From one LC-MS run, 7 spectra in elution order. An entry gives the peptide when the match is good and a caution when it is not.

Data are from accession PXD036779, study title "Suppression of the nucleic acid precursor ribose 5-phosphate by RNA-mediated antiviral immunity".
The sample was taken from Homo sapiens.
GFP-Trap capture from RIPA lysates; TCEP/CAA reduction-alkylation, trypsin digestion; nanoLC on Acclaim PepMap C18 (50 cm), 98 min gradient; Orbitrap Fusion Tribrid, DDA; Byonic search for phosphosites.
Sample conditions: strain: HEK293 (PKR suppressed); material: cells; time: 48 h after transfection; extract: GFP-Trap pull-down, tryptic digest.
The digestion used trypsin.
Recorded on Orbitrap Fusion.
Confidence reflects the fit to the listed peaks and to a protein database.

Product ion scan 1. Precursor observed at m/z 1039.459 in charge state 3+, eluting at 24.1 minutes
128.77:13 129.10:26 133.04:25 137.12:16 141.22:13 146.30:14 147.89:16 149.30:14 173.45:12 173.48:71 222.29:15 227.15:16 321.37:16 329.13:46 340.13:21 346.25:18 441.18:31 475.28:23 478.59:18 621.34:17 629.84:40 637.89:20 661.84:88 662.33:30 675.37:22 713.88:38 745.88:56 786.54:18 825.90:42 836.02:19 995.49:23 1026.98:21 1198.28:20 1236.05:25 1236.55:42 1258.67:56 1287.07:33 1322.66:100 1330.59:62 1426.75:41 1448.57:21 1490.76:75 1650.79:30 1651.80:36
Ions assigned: 346.25 = y3 +AKK; 475.28 = y4 +E; 675.37 = y6 +AE; 1322.66 = y12; 661.84 = y12++; 1490.76 = y14 +PA; 745.88 = y14++; 1650.79 = y15 +C[Carbamidomethyl]; 825.90 = y15++; 1236.05 = y23++; 129.10 = y1-H2O; 1258.67 = y12-CH4SO; 629.84 = y12-CH4SO++; 1426.75 = y14-CH4SO; 713.88 = y14-CH4SO++; 340.13 = b5-NH3; 441.18 = b6-NH3; 1448.57 = b16-H2O; 329.13 = internal C[Carbamidomethyl]PA; 133.04 = imm(C(cam)); 1236.55 = y23++ isotope; 1651.80 = y15 isotope
Sequence: GGAGNTSTSC[Carbamidomethyl]GDSNSIC[Carbamidomethyl]PAPSTM[Oxidation]SKAEEAKK
Chance of being right: 60%

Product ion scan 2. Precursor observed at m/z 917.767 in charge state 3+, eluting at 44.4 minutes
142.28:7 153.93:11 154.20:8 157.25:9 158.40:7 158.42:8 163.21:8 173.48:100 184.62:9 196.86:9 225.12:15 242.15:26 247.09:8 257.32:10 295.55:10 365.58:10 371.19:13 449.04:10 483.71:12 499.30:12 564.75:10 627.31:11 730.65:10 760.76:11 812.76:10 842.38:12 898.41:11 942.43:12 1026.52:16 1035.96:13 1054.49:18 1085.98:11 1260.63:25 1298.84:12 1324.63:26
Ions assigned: 499.30 = y4; 1324.63 = y11; 842.38 = y14++ +QAC[Carbamidomethyl]; 942.43 = y16++ +AE; 242.15 = b2 +LQ; 371.19 = b3 +E; 627.31 = b6 +ANA; 1026.52 = y9-CH4SO; 1260.63 = y11-CH4SO; 1054.49 = y18-NH3++; 225.12 = b2-NH3
Sequence: LQEANAQLAEQAC[Carbamidomethyl]PHDVEM[Oxidation]TPVQR
Chance of being right: 90%
Modifications: carbamidomethylation on C13 and oxidation on M19
Intensity explained: 37%

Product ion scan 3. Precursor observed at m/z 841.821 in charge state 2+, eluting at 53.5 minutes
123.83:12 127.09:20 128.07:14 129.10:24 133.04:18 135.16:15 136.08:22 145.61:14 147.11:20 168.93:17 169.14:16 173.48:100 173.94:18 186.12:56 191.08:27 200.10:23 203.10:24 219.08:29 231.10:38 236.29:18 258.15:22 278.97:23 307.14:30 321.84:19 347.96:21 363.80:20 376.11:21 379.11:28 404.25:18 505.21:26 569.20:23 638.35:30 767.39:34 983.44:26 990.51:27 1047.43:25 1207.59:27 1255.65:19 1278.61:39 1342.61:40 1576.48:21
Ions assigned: 147.11 = y1 +K; 307.14 = y2 +C[Carbamidomethyl]; 569.20 = y4 +M[Oxidation]D; 1047.43 = y8; 219.08 = b2 +M[Oxidation]A; 379.11 = b3 +C[Carbamidomethyl]; 129.10 = y1-H2O; 505.21 = y4-CH4SO; 983.44 = y8-CH4SO; 191.08 = a2; 133.04 = imm(C(cam))
Sequence: M[Oxidation]AC[Carbamidomethyl]GAEFSMIM[Oxidation]DC[Carbamidomethyl]K
Chance of being right: 85%
Modifications: oxidation on M1, carbamidomethylation on C3, oxidation on M11 and carbamidomethylation on C13
Intensity explained: 26%

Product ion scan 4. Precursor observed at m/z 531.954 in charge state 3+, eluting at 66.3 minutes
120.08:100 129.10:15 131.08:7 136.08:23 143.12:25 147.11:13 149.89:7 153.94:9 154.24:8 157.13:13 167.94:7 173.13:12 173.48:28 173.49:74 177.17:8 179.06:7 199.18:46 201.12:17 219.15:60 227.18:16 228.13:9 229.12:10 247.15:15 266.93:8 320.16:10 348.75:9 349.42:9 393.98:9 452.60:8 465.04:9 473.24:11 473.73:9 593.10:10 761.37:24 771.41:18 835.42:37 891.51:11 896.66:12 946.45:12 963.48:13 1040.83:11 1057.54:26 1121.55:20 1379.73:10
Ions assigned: 147.11 = y1 +K; 835.42 = y7; 963.48 = y8 +Q; 1121.55 = y10 +SA; 247.15 = b2 +FV; 129.10 = y1-H2O; 761.37 = y6-NH3; 946.45 = y8-NH3; 473.24 = y8-H2O++; 473.73 = y8-NH3++; 1057.54 = y10-CH4SO; 219.15 = a2; 120.08 = imm(F)
Sequence: FVLLSAQGSLM[Oxidation]FHK
Chance of being right: 90%
Modifications: oxidation on M11
Intensity explained: 43%

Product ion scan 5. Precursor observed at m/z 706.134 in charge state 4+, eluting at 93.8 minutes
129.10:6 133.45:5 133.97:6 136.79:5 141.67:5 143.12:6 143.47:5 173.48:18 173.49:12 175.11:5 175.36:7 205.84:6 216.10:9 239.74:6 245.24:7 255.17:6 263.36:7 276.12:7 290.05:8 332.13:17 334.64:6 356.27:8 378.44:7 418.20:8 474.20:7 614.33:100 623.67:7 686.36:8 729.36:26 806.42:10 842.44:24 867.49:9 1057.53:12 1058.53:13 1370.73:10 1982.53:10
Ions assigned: 418.20 = y3 +NER; 614.33 = y5 +PV; 729.36 = y6 +D; 842.44 = y7 +L; 1057.53 = y9 +SQ; 474.20 = b5; 686.36 = b7 +LV; 1370.73 = b13; 216.10 = internal SQ; 332.13 = internal AME; 1058.53 = y9 isotope
Sequence: AAMEALVVEVTKQPAIISQLDPVNER
Chance of being right: 90%
Modifications: none
Intensity explained: 56%

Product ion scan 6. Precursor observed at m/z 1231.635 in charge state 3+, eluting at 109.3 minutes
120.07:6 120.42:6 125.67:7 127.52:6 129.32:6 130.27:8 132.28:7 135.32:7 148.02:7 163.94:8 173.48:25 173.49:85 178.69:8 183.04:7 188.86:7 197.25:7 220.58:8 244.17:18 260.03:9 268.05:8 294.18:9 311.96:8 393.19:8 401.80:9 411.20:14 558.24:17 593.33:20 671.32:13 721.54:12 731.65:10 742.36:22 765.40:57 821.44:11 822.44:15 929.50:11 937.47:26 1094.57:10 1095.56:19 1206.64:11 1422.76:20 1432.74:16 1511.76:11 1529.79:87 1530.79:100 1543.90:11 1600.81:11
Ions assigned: 294.18 = y2 +FK; 593.33 = y5 +GLE; 821.44 = y7 +LD; 1206.64 = y11; 1432.74 = y13 +PE; 1529.79 = y14 +P; 765.40 = y14++; 1600.81 = y15 +A; 1095.56 = b10; 1422.76 = b13 +TLL; 411.20 = internal PGANA; 558.24 = internal PGANAM[Oxidation]; 1530.79 = y14 isotope
Sequence: VNKDFGSIFSTLLPGANAM[Oxidation]LAPPEGQTVLDGLEFK
Chance of being right: 90%
Modifications: oxidation on M19
Intensity explained: 49%

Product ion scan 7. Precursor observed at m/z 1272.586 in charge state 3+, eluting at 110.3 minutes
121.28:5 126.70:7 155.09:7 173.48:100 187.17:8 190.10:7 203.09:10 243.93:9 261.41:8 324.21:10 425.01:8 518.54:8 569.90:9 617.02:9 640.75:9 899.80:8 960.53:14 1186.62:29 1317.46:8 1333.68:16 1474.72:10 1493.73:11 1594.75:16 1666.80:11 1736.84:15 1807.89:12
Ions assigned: 960.53 = y8; 1186.62 = y10 +PE; 1333.68 = y11 +F; 1493.73 = y12 +C[Carbamidomethyl]; 1594.75 = y13 +T; 1736.84 = y15 +AA; 1807.89 = y16 +A
Sequence: MM[Oxidation]IM[Oxidation]GC[Carbamidomethyl]IFYVGDAIC[Carbamidomethyl]TIAAATC[Carbamidomethyl]FPEPFINEGKR
Chance of being right: 30%
Also possible: M[Oxidation]MIM[Oxidation]GC[Carbamidomethyl]IFYVGDAIC[Carbamidomethyl]TIAAATC[Carbamidomethyl]FPEPFINEGKR - 15%; M[Oxidation]M[Oxidation]IMGC[Carbamidomethyl]IFYVGDAIC[Carbamidomethyl]TIAAATC[Carbamidomethyl]FPEPFINEGKR - 15%
Positional isomers that this scan does not fully resolve.